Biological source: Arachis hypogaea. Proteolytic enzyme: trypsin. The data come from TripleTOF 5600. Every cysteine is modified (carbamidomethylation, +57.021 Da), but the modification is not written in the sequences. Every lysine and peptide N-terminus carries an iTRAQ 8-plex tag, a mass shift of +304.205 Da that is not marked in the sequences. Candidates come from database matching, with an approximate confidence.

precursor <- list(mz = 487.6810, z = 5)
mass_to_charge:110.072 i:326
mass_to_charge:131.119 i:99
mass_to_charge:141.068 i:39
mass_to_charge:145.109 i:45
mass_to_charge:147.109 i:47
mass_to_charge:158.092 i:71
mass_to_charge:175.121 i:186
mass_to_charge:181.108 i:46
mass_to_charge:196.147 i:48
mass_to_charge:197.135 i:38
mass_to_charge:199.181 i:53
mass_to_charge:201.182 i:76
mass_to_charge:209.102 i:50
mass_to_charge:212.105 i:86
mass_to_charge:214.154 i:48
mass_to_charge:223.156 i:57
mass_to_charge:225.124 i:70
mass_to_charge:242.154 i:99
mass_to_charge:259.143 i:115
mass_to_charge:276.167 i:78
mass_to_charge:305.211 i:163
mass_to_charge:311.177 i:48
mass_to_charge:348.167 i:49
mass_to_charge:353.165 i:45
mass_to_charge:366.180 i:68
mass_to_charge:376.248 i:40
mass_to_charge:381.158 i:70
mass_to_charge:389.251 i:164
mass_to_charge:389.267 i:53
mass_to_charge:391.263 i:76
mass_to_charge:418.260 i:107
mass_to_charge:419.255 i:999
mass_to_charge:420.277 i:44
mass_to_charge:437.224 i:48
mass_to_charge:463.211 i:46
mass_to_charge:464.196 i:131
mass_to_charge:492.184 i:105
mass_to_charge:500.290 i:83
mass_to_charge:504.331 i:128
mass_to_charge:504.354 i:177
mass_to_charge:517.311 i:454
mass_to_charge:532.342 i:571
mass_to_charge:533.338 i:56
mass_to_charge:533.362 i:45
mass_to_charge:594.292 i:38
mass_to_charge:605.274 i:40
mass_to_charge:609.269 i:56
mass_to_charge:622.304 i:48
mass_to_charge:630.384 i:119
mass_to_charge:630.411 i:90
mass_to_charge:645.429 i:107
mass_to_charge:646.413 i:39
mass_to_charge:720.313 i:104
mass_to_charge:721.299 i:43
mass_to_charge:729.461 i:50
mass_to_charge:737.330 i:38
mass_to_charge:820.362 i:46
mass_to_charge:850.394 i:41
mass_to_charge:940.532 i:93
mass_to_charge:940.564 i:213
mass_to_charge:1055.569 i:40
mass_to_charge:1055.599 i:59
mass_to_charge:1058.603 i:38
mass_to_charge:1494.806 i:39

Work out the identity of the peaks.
[(175.121, "y1"), (276.167, "y2"), (389.251, "y3"), (517.311, "y4"), (630.384, "y5"), (729.461, "y6"), (940.564, "y8"), (1055.599, "y9"), (419.255, "b1"), (532.342, "b2"), (645.429, "b3"), (1058.603, "b7"), (1494.806, "b11"), (158.092, "y1-NH3"), (259.143, "y2-NH3"), (500.290, "y4-NH3"), (391.263, "a1"), (504.354, "a2"), (181.108, "AH-CO internal"), (209.102, "AH internal"), (212.105, "PN internal"), (366.180, "HID internal"), (110.072, "imm. H"), (305.211, "cleaved tag")]

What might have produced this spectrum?
NLILQGDAHIDPNVLQLTR
Probability correct: 99%

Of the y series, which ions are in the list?
y1, y2, y3, y4, y5, y6, y8 and y9.

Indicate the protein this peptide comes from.
Legume lectin domain-containing protein (Ahy_A09g041451, A0A445BCT0), residues 42 to 60; the same sequence is also encoded elsewhere (other genes: 1).

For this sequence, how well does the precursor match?
Taking 487.6802 as the calculated m/z, the error equals +1.6 ppm.